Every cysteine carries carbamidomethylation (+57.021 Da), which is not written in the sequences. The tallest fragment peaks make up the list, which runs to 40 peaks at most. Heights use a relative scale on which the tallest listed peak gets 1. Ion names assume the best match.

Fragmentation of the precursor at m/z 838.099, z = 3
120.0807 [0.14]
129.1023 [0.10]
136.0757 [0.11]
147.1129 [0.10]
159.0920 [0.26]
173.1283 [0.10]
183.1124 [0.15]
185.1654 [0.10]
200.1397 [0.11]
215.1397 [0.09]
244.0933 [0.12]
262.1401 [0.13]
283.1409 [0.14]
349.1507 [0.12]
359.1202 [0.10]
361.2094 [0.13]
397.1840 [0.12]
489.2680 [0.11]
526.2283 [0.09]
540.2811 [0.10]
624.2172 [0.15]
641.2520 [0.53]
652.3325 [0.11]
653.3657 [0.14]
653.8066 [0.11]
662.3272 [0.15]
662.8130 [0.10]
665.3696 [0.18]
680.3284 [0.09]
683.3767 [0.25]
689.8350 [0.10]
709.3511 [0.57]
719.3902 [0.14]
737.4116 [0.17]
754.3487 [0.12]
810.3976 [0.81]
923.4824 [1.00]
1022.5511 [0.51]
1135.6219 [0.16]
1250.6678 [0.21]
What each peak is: immonium F (120.0807), y(1)-H2O (129.1023), immonium Y (136.0757), y(1) (147.1129), internal LT (215.1397), internal NE (244.0933), y(2) (262.1401), internal PGQ (283.1409), internal GYQ (349.1507), internal NED (359.1202), y(3) (361.2094), y(7)-NH3²⁺ (397.1840), y(4) (489.2680), internal PGQNE (526.2283), internal PGQNED (641.2520), y(5) (652.3325), b(11)-H2O²⁺ (680.3284), y(6) (709.3511), b(5)-H2O (719.3902), b(5) (737.4116), y(7) (810.3976), y(8) (923.4824), y(9) (1022.5511), y(10) (1135.6219), y(11) (1250.6678)
Assignment: VFK[+162.0528]SLPGQNEDLVLTGYQVDK, probable
Mods: a hexose on K3
Monoisotopic mass: 2511.2745 Da
Intensity explained: 73%
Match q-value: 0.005
Protein: Cystatin-A (CSTA, P01040)
Location: 69-89
Species: Homo sapiens
Neutral mass: 2511.275 Da

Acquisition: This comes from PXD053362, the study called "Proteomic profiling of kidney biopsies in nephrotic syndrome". Sample: Homo sapiens. Kidney biopsies from children and adults with idiopathic nephrotic syndrome, classified as minimal change disease or focal segmental glomerulosclerosis across three age groups, were laser-microdissected into glomeruli and tubulointerstitium and analysed by label-free proteomics. The aim was to find proteomic patterns related to histological pattern and age. Sample conditions: material: laser-microdissected kidney biopsy tissue (FFPE); clinical group: idiopathic nephrotic syndrome. The enzyme used for digestion was trypsin. The instrument in this experiment was Orbitrap Exploris 480; ions were fragmented by HCD.